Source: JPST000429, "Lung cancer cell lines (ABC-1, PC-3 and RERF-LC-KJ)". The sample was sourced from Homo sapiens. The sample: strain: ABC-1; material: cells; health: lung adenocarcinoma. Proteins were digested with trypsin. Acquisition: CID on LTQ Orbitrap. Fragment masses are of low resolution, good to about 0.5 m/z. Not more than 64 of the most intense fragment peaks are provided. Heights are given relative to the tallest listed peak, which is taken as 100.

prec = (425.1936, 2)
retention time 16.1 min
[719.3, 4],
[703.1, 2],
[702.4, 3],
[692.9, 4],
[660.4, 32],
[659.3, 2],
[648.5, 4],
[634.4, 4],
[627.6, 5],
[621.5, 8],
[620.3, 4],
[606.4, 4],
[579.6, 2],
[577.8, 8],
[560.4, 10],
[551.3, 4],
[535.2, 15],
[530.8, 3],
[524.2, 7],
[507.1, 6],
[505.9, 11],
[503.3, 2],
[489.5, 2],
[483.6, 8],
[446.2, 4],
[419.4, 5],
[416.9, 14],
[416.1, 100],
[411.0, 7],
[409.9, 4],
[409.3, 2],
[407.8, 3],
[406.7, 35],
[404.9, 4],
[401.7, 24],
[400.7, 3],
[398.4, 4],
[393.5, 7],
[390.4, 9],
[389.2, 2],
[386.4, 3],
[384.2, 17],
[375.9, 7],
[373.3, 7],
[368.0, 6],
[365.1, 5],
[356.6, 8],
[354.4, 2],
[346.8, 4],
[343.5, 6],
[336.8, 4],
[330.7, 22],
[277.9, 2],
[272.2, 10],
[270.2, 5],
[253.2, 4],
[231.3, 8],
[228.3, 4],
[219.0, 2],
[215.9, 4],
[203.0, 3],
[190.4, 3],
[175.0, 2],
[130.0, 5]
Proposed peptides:
1) [Acetyl]-M[Oxidation]ETSAPR, 95%
Modifications: acetylation on the N-terminus and oxidation on M1; Source protein: FUN14 domain-containing protein 2 (FUNDC2, Q9BWH2); Residues: 1-7; Protein's organism: Homo sapiens
Matched peaks:
y1: 175.0
y2: 272.2
y6: 660.4
y6^2: 330.7
parent-H2O^2: 416.1